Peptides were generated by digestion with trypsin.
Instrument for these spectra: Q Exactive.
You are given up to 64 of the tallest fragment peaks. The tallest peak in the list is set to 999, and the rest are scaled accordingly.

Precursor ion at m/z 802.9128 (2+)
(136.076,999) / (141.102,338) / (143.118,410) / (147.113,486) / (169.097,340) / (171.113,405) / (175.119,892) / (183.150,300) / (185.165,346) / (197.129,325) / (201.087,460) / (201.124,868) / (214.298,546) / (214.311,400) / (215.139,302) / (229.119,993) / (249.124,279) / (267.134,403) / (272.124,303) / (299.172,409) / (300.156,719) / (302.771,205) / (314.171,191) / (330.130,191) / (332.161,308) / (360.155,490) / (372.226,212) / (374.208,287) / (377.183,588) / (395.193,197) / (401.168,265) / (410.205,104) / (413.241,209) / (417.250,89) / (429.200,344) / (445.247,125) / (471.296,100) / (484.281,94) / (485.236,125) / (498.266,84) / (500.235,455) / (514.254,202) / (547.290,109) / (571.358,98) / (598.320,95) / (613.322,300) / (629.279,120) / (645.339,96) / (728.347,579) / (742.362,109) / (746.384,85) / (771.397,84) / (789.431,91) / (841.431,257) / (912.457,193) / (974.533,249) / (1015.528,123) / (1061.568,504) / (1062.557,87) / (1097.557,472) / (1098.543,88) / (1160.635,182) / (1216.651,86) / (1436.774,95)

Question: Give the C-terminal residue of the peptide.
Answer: T = threonine.

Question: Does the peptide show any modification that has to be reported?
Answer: No modification to report.

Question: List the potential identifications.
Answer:
* VEAEALDIAQGIQFT, probability 0.99

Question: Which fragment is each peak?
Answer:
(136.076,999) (unknown) / (141.102,338) (unknown) / (143.118,410) (unknown) / (147.113,486) (unknown) / (169.097,340) (unknown) / (171.113,405) (unknown) / (175.119,892) (unknown) / (183.150,300) (unknown) / (185.165,346) (unknown) / (197.129,325) (unknown) / (201.087,460) (unknown) / (201.124,868) (a2) / (214.298,546) (unknown) / (214.311,400) (unknown) / (215.139,302) (unknown) / (229.119,993) (b2) / (249.124,279) (y2-H2O) / (267.134,403) (y2) / (272.124,303) (internal AEA) / (299.172,409) (internal QGI) / (300.156,719) (b3) / (302.771,205) (unknown) / (314.171,191) (internal EAL) / (330.130,191) (internal EAE) / (332.161,308) (unknown) / (360.155,490) (unknown) / (372.226,212) (unknown) / (374.208,287) (unknown) / (377.183,588) (y3-H2O) / (395.193,197) (y3) / (401.168,265) (internal EAEA) / (410.205,104) (unknown) / (413.241,209) (internal ALDI) / (417.250,89) (unknown) / (429.200,344) (b4) / (445.247,125) (unknown) / (471.296,100) (unknown) / (484.281,94) (unknown) / (485.236,125) (unknown) / (498.266,84) (unknown) / (500.235,455) (b5) / (514.254,202) (unknown) / (547.290,109) (y5-H2O) / (571.358,98) (unknown) / (598.320,95) (unknown) / (613.322,300) (b6) / (629.279,120) (unknown) / (645.339,96) (unknown) / (728.347,579) (b7) / (742.362,109) (unknown) / (746.384,85) (y7-H2O) / (771.397,84) (unknown) / (789.431,91) (unknown) / (841.431,257) (b8) / (912.457,193) (unknown) / (974.533,249) (unknown) / (1015.528,123) (unknown) / (1061.568,504) (unknown) / (1062.557,87) (unknown) / (1097.557,472) (b11) / (1098.543,88) (unknown) / (1160.635,182) (unknown) / (1216.651,86) (unknown) / (1436.774,95) (unknown)

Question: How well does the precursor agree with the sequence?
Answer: By calculation the m/z is 802.9120, which means an error of +1.1 ppm.